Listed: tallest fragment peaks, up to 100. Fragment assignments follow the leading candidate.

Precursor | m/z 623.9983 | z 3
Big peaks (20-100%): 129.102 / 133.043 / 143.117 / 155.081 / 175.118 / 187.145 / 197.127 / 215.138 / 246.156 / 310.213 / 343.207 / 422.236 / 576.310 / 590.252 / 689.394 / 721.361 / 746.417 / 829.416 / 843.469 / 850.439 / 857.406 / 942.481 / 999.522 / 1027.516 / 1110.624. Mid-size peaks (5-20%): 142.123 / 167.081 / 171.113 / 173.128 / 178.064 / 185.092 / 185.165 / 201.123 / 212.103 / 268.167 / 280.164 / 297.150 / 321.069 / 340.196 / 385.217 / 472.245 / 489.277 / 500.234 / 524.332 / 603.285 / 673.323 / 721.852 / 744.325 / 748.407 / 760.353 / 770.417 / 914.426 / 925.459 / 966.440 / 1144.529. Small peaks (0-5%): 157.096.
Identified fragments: a9 (999.522); y8 (843.469); y7 (746.417); a2 (143.117); y15^2 (850.439); y5 (576.310); int. PG (155.081); y11 (1110.624); y1 (175.118); a7 (829.416); b7 (857.406); y6 (689.394); y8^2 (422.236); imm. C(cam) (133.043); int. C(cam)C(cam)LR (590.252); b9 (1027.516); y14^2 (770.417); b8 (914.426); b6 (760.353); y4 (489.277); int. LS-CO (173.128); int. PGI (268.167); b2 (171.113); y4-NH3 (472.245); int. LS (201.123); int. C(cam)C(cam) (321.069); y3-NH3 (385.217)
Best candidate: GIC(cam)C(cam)LRPGIPGLSSNIR
Estimated confidence: secure
Share of listed intensity explained: 63%; Cleavages seen: 11 of 16; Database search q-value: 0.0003; From protein: Polyphosphate kinase (ppk, A0A1I7NQ91); Measured neutral mass: 1868.973 Da; Order not fixed by the main ion series: G1-I2, C4-R6, S14-I16

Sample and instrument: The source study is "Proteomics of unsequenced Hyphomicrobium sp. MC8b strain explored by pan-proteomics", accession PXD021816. The analysed material came from Hyphomicrobium sp. MC8b. Digestion: trypsin. Measured on Q Exactive HF.